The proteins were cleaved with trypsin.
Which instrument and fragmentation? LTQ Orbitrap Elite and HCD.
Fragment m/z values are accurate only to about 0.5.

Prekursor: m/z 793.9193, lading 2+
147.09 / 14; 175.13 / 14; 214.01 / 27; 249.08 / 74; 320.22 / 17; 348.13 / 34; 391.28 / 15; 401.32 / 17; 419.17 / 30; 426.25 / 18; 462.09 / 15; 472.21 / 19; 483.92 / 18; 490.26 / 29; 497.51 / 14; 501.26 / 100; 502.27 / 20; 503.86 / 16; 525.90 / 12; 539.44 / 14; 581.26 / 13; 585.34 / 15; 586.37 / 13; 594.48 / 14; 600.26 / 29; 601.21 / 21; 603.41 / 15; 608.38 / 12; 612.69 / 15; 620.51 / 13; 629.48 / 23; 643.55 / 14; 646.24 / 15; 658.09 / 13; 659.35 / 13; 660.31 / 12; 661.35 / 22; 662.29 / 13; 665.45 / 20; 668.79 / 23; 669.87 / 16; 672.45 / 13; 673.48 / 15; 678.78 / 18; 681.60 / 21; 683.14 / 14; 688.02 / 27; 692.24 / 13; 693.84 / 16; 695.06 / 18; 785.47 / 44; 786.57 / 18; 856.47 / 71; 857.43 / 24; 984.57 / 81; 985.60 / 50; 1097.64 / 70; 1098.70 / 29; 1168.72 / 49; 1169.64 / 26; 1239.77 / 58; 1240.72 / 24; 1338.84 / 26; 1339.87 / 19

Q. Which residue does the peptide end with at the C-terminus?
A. Arginine, i.e. R.

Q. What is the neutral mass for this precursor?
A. 1585.824 Da, which is the difference m/z − 1.00728 multiplied by 2.

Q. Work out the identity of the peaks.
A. 175.13 y1+ +R | 501.26 y4+ +PTQ | 600.26 y5+ +V | 785.47 y7+ +GQ | 856.47 y8+ +A | 984.57 y9+ +Q | 1097.64 y10+ +L | 1168.72 y11+ +A | 1239.77 y12+ +A | 620.51 y12++ | 1338.84 y13+ +V | 249.08 b2+ +TM(+15.99) | 348.13 b3+ +V | 419.17 b4+ +A | 490.26 b5+ +A | 603.41 b6+ +L | 472.21 b5-H2O+ | 585.34 b6-H2O+ | 320.22 a3+ | 391.28 a4+ | 502.27 y4+ isotope | 786.57 y7+ isotope | 857.43 y8+ isotope | 985.60 y9+ isotope | 1098.70 y10+ isotope | 1169.64 y11+ isotope | 1240.72 y12+ isotope | 1339.87 y13+ isotope

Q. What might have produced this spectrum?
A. TM(+15.99)VAALQAGQVPTQR (high, 99%)

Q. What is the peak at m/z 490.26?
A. It is b5+ at m/z 490.26: the first 5 residues (TMVAA), charge 1+.